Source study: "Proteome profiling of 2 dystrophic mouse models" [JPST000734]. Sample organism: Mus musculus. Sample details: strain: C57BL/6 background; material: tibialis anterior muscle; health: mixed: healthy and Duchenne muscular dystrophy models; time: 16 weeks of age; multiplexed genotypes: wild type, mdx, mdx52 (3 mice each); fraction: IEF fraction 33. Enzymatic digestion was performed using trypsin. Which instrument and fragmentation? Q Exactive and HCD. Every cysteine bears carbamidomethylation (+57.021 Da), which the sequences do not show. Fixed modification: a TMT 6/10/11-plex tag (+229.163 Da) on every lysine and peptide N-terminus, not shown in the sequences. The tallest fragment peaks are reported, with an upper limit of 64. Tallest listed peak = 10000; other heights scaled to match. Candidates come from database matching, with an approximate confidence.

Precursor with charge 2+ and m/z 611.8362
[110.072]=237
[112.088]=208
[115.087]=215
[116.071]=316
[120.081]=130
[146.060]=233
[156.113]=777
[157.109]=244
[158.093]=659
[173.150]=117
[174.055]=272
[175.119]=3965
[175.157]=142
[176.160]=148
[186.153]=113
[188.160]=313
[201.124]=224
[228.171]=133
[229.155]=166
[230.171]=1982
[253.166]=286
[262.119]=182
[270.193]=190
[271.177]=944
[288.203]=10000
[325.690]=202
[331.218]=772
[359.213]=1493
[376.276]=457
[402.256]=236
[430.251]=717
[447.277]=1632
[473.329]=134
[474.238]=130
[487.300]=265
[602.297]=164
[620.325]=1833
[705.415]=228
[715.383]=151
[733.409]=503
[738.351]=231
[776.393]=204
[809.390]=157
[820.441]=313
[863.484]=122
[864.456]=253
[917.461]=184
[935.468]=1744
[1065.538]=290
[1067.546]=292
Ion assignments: 112.088 [immonium R-NH3] | 157.109 [y1-H2O] | 158.093 [y1-NH3] | 175.119 [y1] | 201.124 [IS internal] | 230.171 [intact tag] | 262.119 [AW[+3.9949] internal] | 270.193 [y2-H2O] | 271.177 [y2-NH3] | 288.203 [y2] | 331.218 [a1] | 359.213 [b1] | 402.256 [a2] | 430.251 [b2] | 620.325 [b3] | 705.415 [a4] | 733.409 [b4] | 776.393 [y6-NH3] | 820.441 [b5] | 864.456 [y7] | 917.461 [b6-H2O] | 935.468 [b6]
Candidate: EAW[+3.9949]ISDIR
Reliability: 90%
Close rivals: none
Mods: oxidation to kynurenine on W3; Monoisotopic mass: 1221.6556 Da; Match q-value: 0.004; Observed mass: 1221.658 Da; Stretches of unproven order: none